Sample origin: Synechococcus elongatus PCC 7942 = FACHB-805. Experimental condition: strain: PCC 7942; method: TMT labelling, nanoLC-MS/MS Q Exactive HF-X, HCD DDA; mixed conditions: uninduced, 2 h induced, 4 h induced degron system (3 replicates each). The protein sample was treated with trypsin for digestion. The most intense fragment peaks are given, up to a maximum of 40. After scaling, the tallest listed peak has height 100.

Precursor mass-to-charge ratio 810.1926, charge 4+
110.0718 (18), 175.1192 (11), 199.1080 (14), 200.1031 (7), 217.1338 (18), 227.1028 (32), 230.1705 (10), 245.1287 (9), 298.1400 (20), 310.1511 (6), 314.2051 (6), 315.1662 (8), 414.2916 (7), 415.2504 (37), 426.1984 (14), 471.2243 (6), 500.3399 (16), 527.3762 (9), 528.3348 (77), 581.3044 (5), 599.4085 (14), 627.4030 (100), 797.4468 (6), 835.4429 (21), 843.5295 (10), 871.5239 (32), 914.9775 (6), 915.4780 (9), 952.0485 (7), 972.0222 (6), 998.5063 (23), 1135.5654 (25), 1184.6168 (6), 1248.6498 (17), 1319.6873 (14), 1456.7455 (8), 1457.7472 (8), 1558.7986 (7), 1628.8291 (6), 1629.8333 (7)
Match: [TMT6plex]-GQLVPFPEAQLSIATHALHYGTGAFGGLR (confidence 0.99)
Mods: a TMT 6/10/11-plex tag on the N-terminus
Theoretical neutral mass: 3236.7298 Da
Precursor mass error: +3.6 ppm
Share of listed intensity explained: 92%
Bonds covered: 14 of 28
Protein: Branched-chain-amino-acid aminotransferase (ilvE, Q31PG0)
Protein positions: 12-40
Organism: Synechococcus elongatus
Measured neutral mass: 3236.741 Da
Order taken from the database: G1-Q2, P5-F6, P7-L11, A14-T15, G21-L28
Labelled peaks:
- b4, 627.4030
- b3, 528.3348
- b2, 415.2504
- b6, 871.5239
- internal PE, 227.1028
- y11, 1135.5654
- y10, 998.5063
- y9, 835.4429
- internal PEA, 298.1400
- Imm-H, 110.0718
- internal PF-CO, 217.1338
- y12, 1248.6498
- a3, 500.3399
- internal PEAQ, 426.1984
- y13, 1319.6873
- a4, 599.4085
- internal PE-CO, 199.1080
- y1, 175.1192
- a6, 843.5295
- tag ion, 230.1705
- internal PF, 245.1287
- y18^2 13C, 915.4780
- y14 13C, 1457.7472
- y14, 1456.7455
- y16 13C, 1629.8333
- internal AQ, 200.1031
- internal LSI, 314.2051
- y16, 1628.8291
- internal PFPE, 471.2243
- y18^2, 914.9775
- internal ATH, 310.1511
- y17^3, 581.3044